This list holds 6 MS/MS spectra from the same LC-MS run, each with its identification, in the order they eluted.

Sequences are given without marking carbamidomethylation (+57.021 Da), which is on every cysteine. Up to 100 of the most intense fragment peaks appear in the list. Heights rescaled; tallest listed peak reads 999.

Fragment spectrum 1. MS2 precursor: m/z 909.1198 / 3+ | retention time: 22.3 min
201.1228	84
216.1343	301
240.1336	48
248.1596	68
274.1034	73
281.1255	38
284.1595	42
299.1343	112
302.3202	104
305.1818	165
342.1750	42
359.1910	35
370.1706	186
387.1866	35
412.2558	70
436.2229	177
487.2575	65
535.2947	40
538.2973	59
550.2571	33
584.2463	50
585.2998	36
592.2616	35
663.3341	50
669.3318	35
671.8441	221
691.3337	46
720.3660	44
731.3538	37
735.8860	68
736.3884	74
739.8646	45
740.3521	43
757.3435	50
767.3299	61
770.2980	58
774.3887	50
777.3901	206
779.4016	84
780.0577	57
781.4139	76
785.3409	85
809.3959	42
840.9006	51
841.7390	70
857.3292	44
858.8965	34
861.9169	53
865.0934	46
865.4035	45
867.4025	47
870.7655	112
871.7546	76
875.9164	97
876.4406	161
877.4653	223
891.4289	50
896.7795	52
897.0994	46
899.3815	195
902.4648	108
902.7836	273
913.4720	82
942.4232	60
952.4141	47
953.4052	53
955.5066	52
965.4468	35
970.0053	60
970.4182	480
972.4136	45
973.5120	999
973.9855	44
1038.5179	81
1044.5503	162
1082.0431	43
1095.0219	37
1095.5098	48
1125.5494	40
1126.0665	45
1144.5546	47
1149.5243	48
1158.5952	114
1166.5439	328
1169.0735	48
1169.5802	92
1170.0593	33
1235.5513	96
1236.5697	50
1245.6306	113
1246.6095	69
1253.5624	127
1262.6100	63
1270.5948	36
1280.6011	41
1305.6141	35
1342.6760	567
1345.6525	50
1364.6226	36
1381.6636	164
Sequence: ISGESSSHNAPVSKPSNAPVGGQVMGTK isolated at M+2 (high, 99%)
Theoretical neutral mass: 2722.3344 Da
Marked peaks:
201.1228  b2
216.1343  SK internal
240.1336  b3-H2O
248.1596  y2
274.1034  SGE internal
281.1255  PSN-H2O internal
284.1595  PVS internal
299.1343  PSN internal
305.1818  y3
342.1750  VGGQ internal
359.1910  a4
370.1706  PSNA internal
387.1866  b4
412.2558  PVSK internal
436.2229  y4
487.2575  y10++
535.2947  y5
538.2973  PVGGQV internal
663.3341  y14-NH3++
671.8441  y14++
691.3337  b14++
720.3660  y7
731.3538  b15-NH3++
735.8860  y15++
736.3884  y15++ M+1
739.8646  b15++
757.3435  a8
767.3299  b8-H2O
777.3901  y8
779.4016  y16++
785.3409  b8
841.7390  y26+++
867.4025  b18-NH3++
875.9164  b18++
877.4653  y18++
899.3815  b9
902.7836  precursor-NH3+++
942.4232  a10
952.4141  b10-H2O
953.4052  b10-NH3
955.5066  y10-H2O
970.0053  y20++
970.4182  b10
973.5120  y10
973.9855  b20++
1038.5179  y21++
1044.5503  y11
1082.0431  y22++
1095.0219  b23++
1125.5494  y23++
1144.5546  b24++
1149.5243  b12-NH3
1158.5952  y12
1166.5439  b12
1169.0735  y24++
1169.5802  y24++ M+1
1235.5513  b13-H2O
1245.6306  y13
1253.5624  b13
1280.6011  b27-NH3++
1305.6141  y27++
1342.6760  y14
1364.6226  b14-NH3
1381.6636  b14

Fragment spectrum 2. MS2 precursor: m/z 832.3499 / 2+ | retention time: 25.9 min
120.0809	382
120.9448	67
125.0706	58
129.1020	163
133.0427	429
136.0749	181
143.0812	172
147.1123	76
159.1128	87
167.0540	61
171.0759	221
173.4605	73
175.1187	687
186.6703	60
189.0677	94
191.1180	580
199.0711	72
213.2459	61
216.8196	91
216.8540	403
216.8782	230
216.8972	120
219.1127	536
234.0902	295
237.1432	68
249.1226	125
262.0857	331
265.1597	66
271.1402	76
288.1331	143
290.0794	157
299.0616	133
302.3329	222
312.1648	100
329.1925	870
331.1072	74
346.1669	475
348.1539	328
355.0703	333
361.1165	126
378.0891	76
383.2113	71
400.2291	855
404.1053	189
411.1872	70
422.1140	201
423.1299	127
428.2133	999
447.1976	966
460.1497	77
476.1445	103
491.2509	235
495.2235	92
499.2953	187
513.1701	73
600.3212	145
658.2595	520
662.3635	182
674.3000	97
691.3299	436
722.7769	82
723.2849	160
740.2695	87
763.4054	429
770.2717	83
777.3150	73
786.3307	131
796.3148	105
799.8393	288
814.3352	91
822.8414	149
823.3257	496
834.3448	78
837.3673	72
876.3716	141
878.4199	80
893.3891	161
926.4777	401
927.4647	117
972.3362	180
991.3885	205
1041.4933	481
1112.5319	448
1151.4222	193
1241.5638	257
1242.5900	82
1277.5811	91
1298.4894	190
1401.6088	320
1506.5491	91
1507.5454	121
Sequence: CTCEADYTYVAPGR isolated at M+1 (fairly high, 90%)
Theoretical neutral mass: 1661.6814 Da
Marked peaks:
133.0427  a1
136.0749  Imm-Y
175.1187  y1
234.0902  a2
262.0857  b2
312.1648  y3-NH3
329.1925  y3
361.1165  CEA internal
400.2291  y4
404.1053  b3-H2O
422.1140  b3
476.1445  CEAD internal
499.2953  y5
662.3635  y6
763.4054  y7
822.8414  precursor-H2O++
823.3257  precursor-NH3++
926.4777  y8
1041.4933  y9
1112.5319  y10
1241.5638  y11
1401.6088  y12

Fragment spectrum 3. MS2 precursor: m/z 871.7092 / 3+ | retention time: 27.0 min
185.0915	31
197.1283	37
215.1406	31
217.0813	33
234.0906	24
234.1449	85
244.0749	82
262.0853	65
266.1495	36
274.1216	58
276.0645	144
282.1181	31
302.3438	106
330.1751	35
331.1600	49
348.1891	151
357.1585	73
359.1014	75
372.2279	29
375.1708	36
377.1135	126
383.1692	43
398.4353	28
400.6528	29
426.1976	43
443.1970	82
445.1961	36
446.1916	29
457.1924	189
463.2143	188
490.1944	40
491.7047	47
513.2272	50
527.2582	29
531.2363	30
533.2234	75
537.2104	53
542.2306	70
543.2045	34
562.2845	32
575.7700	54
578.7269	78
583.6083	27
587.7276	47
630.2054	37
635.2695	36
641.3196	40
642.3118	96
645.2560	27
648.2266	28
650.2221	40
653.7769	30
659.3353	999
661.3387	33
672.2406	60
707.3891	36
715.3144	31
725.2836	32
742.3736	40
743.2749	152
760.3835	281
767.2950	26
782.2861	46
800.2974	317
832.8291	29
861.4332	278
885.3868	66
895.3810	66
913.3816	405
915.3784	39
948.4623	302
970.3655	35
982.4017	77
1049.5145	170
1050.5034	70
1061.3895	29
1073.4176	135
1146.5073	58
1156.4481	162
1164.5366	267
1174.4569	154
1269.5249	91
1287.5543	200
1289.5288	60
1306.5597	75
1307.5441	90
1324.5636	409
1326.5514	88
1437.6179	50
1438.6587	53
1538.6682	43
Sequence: GSHTCEAGICTICDTSTTPVDNSK isolated at M+2 (high, 99%)
Theoretical neutral mass: 2610.0996 Da
Marked peaks:
197.1283  PV internal
215.1406  TI internal
217.0813  DT internal
234.0906  TC-CO internal
234.1449  y2
244.0749  TC-H2O internal
262.0853  TC internal
274.1216  IC internal
276.0645  CD internal
282.1181  b3
330.1751  y6++
331.1600  y3-NH3
348.1891  y3
357.1585  ICT-H2O internal
359.1014  CDT-H2O internal
375.1708  ICT internal
377.1135  CDT internal
383.1692  b4
400.6528  b8++
426.1976  PVDN internal
445.1961  y4-H2O
446.1916  y4-NH3
457.1924  b9++
463.2143  y4
490.1944  TICD internal
513.2272  PVDNS internal
537.2104  b10++
543.2045  b5
562.2845  y5
578.7269  b11-H2O++
587.7276  b11++
635.2695  b12-H2O++
641.3196  y6-H2O
642.3118  y6-NH3
653.7769  y12-H2O++
659.3353  y6
672.2406  b6
742.3736  y7-H2O
743.2749  b7
760.3835  y7
782.2861  b8-H2O
800.2974  b8
861.4332  y8
885.3868  a9
895.3810  b9-H2O
913.3816  b9
948.4623  y9
1049.5145  y10
1073.4176  b10
1146.5073  y11-H2O
1156.4481  b11-H2O
1164.5366  y11
1174.4569  b11
1269.5249  b12-H2O
1287.5543  b12
1306.5597  y12-H2O
1307.5441  y12-NH3
1324.5636  y12

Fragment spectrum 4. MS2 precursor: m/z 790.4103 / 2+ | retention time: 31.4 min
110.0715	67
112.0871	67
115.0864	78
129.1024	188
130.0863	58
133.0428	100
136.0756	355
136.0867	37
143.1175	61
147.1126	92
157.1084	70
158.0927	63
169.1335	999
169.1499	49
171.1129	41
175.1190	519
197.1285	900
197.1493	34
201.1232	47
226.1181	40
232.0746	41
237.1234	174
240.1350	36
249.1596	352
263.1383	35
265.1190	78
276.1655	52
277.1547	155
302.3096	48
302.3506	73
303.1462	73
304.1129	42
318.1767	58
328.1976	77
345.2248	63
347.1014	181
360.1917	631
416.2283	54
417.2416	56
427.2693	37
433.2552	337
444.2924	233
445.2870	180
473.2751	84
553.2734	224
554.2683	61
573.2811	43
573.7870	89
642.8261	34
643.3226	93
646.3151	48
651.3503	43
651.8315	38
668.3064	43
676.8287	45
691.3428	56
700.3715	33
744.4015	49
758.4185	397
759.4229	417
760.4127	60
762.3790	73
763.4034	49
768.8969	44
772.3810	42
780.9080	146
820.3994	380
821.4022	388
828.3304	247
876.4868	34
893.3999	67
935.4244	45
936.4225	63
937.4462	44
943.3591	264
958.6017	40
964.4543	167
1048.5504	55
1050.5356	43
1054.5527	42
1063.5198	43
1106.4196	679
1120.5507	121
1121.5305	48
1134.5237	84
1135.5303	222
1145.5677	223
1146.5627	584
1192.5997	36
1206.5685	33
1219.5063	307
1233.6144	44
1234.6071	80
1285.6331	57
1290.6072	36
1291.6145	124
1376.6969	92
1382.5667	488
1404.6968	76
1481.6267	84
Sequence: LYRPLDCSEVGIR isolated at M+2 (high, 99%)
Theoretical neutral mass: 1576.8032 Da
Marked peaks:
112.0871  Imm-R-NH3
133.0428  Imm-C(cam)
136.0756  Imm-Y
157.1084  y1-H2O
158.0927  y1-NH3
175.1190  y1
249.1596  a2
277.1547  b2
328.1976  y3-NH3
345.2248  y3
416.2283  b3-NH3
427.2693  y4-NH3
433.2552  b3
444.2924  y4
573.2811  y10++
573.7870  y10++ M+1
642.8261  y11-NH3++
643.3226  y11-NH3++ M+1
758.4185  b6
759.4229  b6 M+1
820.3994  y7
821.4022  y7 M+1
935.4244  y8
936.4225  y8 M+1
1134.5237  b9
1135.5303  b9 M+1
1145.5677  y10
1146.5627  y10 M+1
1290.6072  b11
1291.6145  b11 M+1

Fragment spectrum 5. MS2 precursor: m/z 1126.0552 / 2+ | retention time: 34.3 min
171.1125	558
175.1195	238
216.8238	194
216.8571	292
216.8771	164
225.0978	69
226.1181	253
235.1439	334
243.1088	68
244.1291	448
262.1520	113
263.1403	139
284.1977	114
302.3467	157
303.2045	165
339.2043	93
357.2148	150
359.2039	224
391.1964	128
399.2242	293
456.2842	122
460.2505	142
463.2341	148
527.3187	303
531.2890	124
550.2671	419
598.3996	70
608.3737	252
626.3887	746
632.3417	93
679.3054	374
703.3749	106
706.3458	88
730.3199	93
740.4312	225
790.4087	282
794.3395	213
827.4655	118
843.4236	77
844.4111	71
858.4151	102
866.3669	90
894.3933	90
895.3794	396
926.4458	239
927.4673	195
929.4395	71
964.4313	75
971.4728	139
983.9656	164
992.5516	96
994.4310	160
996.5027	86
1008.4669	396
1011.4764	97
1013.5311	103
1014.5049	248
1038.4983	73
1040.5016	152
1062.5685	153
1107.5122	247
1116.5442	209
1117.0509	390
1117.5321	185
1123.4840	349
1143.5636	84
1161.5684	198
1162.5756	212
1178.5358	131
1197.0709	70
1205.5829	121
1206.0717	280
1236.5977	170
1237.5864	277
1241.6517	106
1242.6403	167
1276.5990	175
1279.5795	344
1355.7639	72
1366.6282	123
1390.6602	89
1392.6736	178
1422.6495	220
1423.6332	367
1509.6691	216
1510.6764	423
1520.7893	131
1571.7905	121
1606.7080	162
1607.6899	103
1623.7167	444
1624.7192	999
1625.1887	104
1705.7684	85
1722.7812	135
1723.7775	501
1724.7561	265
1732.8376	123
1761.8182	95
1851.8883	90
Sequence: AVLDKVNSGEIDITDESCGVK isolated at M+2 (high, 98%)
Theoretical neutral mass: 2248.0893 Da
Marked peaks:
171.1125  b2
284.1977  b3
303.2045  y3
357.2148  LDK internal
399.2242  b4
456.2842  VLDK internal
463.2341  y4
527.3187  b5
550.2671  y5
608.3737  b6-H2O
626.3887  b6
679.3054  y6
740.4312  b7
794.3395  y7
827.4655  b8
895.3794  y8
996.5027  b10-NH3
1008.4669  y9
1013.5311  b10
1116.5442  precursor-NH3++
1117.0509  precursor-NH3++ M+1
1123.4840  y10
1236.5977  y11
1241.6517  b12
1422.6495  y13
1509.6691  y14
1510.6764  y14 M+1
1606.7080  y15-NH3
1623.7167  y15
1624.7192  y15 M+1
1705.7684  y16-NH3
1722.7812  y16
1723.7775  y16 M+1

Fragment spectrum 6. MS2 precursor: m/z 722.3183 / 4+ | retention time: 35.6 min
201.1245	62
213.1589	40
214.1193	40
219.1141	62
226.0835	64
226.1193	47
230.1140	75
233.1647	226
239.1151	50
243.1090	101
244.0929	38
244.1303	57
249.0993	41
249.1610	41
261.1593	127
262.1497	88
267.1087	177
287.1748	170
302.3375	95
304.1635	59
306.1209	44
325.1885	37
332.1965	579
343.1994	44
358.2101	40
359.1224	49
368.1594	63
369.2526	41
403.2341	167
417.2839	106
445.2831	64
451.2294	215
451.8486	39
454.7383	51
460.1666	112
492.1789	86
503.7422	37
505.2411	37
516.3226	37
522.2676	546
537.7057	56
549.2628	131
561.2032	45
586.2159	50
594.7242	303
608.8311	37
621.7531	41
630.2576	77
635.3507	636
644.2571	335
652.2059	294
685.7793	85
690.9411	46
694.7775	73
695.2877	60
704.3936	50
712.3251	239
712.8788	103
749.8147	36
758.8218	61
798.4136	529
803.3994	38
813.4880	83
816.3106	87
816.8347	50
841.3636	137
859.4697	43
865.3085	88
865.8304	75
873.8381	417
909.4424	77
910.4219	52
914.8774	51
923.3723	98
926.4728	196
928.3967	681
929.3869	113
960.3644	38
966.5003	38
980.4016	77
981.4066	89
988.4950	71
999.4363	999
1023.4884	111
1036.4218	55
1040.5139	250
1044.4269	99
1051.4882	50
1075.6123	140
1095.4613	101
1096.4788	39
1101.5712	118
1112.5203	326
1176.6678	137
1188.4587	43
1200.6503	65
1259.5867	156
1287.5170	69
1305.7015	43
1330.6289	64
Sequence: HGCHCPPNNNVTQDDVNQYLAFER isolated at M+1 (high, 99%)
Theoretical neutral mass: 2884.2406 Da
Marked peaks:
201.1245  VT internal
214.1193  NV internal
219.1141  AF internal
226.1193  y3++
230.1140  TQ internal
243.1090  NQ internal
244.0929  QD internal
304.1635  y2
332.1965  LAF internal
359.1224  QDD internal
451.2294  y3
454.7383  y7-H2O++
460.1666  TQDD internal
492.1789  b4
505.2411  y4-NH3
522.2676  y4
537.7057  b9++
586.2159  b10-NH3++
594.7242  b10++
635.3507  y5
644.2571  b11++
652.2059  b5
685.7793  b12-H2O++
694.7775  b12++
749.8147  b13-H2O++
758.8218  b13++
798.4136  y6
816.3106  b14++
865.3085  b15-NH3++
873.8381  b15++
909.4424  y7-NH3
914.8774  b16-NH3++
923.3723  b16++
926.4728  y7
960.3644  b8
980.4016  b17++
1023.4884  y8-NH3
1040.5139  y8
1044.4269  b18++
1188.4587  b10
1287.5170  b11

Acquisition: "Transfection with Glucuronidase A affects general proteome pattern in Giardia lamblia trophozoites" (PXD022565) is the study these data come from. The sample is from Giardia duodenalis assemblage B. The study tests how stable transfection with a plasmid expressing a foreign gene (E. coli glucuronidase A, GusA, with a puromycin resistance marker) changes the whole proteome of Giardia lamblia WBC6 trophozoites. Untransfected and GusA-transfected trophozoites were compared by label-free shotgun proteomics with three biological replicates each and three repeat injections. Conditions of this sample: strain: WBC6; material: trophozoites; genotype: wild type (untransfected); medium: modified TYI-S-33. Proteins were cut into peptides with trypsin. Which instrument and fragmentation? Q Exactive HF and HCD.